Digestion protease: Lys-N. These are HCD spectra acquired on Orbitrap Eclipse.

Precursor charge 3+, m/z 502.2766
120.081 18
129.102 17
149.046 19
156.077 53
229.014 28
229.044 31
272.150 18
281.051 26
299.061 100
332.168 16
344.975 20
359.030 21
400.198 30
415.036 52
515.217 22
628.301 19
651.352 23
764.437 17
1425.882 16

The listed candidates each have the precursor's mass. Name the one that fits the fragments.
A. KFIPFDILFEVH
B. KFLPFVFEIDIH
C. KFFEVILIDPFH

Option C. Ion types: b and y; matched: 1 for A, 1 for B and 5 for C.

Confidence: firm
Explained peaks:
120.081 → immonium F
156.077 → y(1)
400.198 → y(3)
628.301 → y(5)
651.352 → b(5)
764.437 → b(6)